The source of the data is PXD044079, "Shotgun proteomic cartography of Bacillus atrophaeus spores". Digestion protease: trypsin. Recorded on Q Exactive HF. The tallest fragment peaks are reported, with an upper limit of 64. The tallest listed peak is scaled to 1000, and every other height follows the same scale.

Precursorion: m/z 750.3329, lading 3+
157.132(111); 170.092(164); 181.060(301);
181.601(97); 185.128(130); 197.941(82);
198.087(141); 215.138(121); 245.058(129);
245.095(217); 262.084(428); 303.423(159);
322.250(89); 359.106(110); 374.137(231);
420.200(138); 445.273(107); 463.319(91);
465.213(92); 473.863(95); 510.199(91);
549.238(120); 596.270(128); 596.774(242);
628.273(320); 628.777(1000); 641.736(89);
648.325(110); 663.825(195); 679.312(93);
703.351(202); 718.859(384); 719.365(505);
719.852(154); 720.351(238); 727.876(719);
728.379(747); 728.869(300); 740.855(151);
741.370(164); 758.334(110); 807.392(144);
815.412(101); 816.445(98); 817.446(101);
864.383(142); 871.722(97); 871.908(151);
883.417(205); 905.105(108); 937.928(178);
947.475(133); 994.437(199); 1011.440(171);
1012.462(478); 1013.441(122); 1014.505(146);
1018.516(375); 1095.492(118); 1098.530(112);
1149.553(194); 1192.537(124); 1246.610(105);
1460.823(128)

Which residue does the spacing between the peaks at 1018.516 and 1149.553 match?
Gap: 131.037 | Match: methionine (M) | Residue mass: 131.040

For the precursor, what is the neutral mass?
First m/z − 1.00728, then × 3: 2247.977 Da.

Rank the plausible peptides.
NM[Oxidation]NMEVNNHMAMIEENAIK
Chance of being right: 99%
Next best: -

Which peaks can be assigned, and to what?
262.084 (b2); 1018.516 (y9); 703.351 (y6); 994.437 (y17 2+); 1149.553 (y10); 871.908 (y15 2+); 807.392 (y14 2+); 198.087 (b2-CH4SO); 947.475 (y8); 245.058 (b2-NH3); 359.106 (b3-NH3); 445.273 (y4); 817.446 (y7 isotope); 816.445 (y7)